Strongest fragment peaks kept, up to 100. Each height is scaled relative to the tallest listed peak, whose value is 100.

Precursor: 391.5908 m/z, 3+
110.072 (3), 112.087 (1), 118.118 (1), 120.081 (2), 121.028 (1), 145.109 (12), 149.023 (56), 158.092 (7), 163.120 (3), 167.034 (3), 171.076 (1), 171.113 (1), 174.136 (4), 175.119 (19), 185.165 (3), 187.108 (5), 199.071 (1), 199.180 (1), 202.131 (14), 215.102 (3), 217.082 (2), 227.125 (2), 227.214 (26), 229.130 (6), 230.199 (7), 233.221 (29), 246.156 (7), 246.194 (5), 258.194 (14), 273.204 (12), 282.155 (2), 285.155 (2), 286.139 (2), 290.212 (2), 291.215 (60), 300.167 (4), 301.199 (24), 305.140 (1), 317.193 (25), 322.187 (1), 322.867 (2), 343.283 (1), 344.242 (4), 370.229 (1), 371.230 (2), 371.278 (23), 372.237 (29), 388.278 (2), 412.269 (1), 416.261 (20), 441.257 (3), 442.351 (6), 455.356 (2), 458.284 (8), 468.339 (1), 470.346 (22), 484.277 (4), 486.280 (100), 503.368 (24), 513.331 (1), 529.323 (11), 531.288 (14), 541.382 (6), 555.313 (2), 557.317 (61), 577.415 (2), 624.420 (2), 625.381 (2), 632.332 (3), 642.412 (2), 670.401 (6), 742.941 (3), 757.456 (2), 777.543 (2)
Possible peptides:
  (itraq4)-GVANALLVK(itraq4) - secure
Mass error: -2.3 ppm | Share of listed intensity explained: 49% | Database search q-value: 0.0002 | Taxon: Neisseria gonorrhoeae | Measured neutral mass: 1171.751 Da
Ion assignments: 486.28 [b4], 557.32 [b5], 291.22 [y1], 372.24 [b3], 503.37 [y3], 301.20 [b2], 202.13 [b1], 145.11 [intact tag], 273.20 [a2], 529.32 [a5], 458.28 [a4], 670.40 [b6], 174.14 [a1], 285.16 [int. VAN], 171.11 [int. VA]

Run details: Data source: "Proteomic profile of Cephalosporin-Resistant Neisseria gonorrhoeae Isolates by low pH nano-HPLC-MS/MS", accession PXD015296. Sampled organism(s): Neisseria gonorrhoeae. Conditions of this sample: material: cells; medium: GC agar; time: 20 h growth; extract: whole-cell lysate, tryptic peptides; itraq channels: reference strain ATCC 49226 (114) and three cephalosporin-resistant clinical isolates (115, 116, 117). Proteolytic enzyme: trypsin. The peptides were measured on Q Exactive.